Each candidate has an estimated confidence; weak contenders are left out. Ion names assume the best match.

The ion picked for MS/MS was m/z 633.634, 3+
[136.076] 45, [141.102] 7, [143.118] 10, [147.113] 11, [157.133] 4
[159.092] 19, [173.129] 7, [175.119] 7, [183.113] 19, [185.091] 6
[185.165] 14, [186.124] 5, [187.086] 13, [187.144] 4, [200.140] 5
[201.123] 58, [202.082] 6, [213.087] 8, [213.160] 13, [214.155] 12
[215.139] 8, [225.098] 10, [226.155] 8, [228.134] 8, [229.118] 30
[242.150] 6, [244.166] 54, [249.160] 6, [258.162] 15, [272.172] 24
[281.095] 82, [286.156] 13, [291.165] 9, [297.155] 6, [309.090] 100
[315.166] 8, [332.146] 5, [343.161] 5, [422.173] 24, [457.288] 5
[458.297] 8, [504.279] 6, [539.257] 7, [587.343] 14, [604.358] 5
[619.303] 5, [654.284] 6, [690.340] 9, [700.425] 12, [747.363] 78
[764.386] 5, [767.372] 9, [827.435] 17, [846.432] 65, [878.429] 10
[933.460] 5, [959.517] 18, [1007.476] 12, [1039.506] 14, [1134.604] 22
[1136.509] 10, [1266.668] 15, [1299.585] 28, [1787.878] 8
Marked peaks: 175.12 -> y1 +R; 272.17 -> y2 +P; 457.29 -> y3 +K[+57.0215]; 604.36 -> y4 +F; 764.39 -> y5 +C[+57.0215]; 878.43 -> y6 +N; 1007.48 -> y7 +E; 1136.51 -> y8 +E; 1299.59 -> y9 +Y; 286.16 -> b2 +VW; 747.36 -> y5-NH3; 258.16 -> a2; 297.16 -> int(NSI-H2O); 315.17 -> int(NSI); 136.08 -> Imm-Y; 159.09 -> Imm-W
Proposed peptides:
1) VWNSIYEENC[+57.0215]FK[+57.0215]PR, probability 90%
Elemental formula: C85H123N23O25S
Calculated monoisotopic mass: 1897.8781 Da
Backbone bonds with an ion: 10 of 13
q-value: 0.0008
Protein match: ERO1-like protein beta (Ero1b, Q8R2E9)
Position in protein: 198-211
Order not shown by the fragments: V1-W2, N3-I5

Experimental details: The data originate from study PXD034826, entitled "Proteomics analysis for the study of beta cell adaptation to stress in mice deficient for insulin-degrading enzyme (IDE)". Source species: Mus musculus. Experimental condition: strain: NOD; material: pancreatic islets. Proteins were cut into peptides with trypsin. The instrument used was timsTOF. Peaks come from MaxQuant's processed lists, in which most multiply charged fragments are given as 1+.